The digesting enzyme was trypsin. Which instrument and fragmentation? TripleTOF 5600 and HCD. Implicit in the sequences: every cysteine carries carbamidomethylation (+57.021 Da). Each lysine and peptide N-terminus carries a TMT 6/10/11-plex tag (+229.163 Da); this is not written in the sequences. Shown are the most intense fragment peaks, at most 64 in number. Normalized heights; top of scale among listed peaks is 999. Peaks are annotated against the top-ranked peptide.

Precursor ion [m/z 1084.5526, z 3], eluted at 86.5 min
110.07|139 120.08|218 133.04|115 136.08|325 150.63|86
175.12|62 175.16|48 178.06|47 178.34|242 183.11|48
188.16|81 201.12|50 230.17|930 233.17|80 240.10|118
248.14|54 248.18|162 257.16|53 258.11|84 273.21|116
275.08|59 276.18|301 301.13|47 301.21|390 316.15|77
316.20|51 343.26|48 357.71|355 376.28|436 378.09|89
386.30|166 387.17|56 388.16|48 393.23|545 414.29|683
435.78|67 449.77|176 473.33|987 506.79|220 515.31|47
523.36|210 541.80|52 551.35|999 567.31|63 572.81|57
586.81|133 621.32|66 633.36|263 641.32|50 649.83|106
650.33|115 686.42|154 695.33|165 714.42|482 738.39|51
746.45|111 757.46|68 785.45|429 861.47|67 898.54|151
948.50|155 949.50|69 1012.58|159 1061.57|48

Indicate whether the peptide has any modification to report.
No, none.

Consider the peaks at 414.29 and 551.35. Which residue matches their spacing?
The gap comes to 137.06. The residue that fits is histidine (H), residue mass 137.06.

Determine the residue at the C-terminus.
K (lysine).

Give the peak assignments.
ion	m/z
imm H	110.07
imm F	120.08
imm C(cam)	133.04
imm Y	136.08
internal IS-H2O	183.11
internal IS	201.12
intact tag	230.17
internal EQ-H2O	240.10
internal EQ	258.11
a1	273.21
internal NC	275.08
b3++	276.18
internal HY	301.13
b1	301.21
internal ISD	316.15
b4++	357.71
y1	376.28
internal CCG	378.09
a2	386.30
internal LNC	388.16
b5++	393.23
b2	414.29
b6++	449.77
y2	473.33
b7++	506.79
a3	523.36
b3	551.35
b8++	586.81
y3	633.36
a4	686.42
b10++	695.33
b4	714.42
y4	746.45
a5	757.46
b5	785.45
y5	861.47
b6	898.54
y6	948.50
b7	1012.58

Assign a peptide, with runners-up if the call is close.
AIHYALNCCGLAGGVEQFISDICPK, 99%

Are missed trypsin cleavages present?
Zero missed sites.